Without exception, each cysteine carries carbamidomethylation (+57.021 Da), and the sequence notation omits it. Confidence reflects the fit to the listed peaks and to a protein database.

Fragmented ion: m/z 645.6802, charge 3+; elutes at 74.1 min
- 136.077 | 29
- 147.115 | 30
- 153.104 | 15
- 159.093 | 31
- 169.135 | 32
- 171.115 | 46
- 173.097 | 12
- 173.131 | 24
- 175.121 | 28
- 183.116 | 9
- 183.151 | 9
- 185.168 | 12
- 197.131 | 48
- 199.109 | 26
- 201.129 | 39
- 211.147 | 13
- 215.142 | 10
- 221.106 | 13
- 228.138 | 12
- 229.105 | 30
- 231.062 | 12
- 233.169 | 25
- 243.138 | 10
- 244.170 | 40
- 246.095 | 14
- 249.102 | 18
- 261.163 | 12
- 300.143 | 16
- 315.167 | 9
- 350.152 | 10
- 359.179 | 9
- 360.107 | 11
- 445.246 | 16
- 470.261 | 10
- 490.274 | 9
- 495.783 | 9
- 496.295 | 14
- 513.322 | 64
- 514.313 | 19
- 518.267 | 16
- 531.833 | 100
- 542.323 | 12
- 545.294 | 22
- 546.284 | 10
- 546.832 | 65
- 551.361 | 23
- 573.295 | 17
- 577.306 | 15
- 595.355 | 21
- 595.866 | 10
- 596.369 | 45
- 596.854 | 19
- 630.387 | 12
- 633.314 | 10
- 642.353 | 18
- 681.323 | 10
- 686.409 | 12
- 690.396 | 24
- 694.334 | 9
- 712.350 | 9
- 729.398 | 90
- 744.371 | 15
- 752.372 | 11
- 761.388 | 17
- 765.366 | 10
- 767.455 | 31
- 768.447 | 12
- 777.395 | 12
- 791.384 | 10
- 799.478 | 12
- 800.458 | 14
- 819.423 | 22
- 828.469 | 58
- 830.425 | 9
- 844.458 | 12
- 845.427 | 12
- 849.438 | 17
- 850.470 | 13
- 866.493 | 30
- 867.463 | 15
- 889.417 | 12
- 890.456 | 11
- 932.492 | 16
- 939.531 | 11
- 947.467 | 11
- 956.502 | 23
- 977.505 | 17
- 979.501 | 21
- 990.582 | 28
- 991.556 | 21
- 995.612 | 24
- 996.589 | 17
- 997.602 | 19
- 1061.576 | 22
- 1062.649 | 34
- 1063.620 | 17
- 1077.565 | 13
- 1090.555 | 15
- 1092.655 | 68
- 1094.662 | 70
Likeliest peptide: LFQEYANLQVSEPQIR
Conf.: 0.99
Close rivals: n/a
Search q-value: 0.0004
Protein match: Protein O-glucosyltransferase 2 (POGLUT2, Q6UW63)
Residues the ladder does not order: L1-F2, Q3-E4, Y5-A6, N7-L8, S11-E12, P13-I15
Matched peaks:
  729.398 y6
  513.322 y4
  828.469 y7
  136.077 imm Y
  175.121 y1
  233.169 a2
  979.501 b8
  518.267 b4
  496.295 y4-NH3
  261.163 b2
  752.372 b6
  490.274 a4

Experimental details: The sample derives from Homo sapiens. Sample conditions: strain: HK-2; material: cells; treatment: sodium oxalate. Proteolytic enzyme: trypsin. Spectra were recorded on Q Exactive using HCD fragmentation.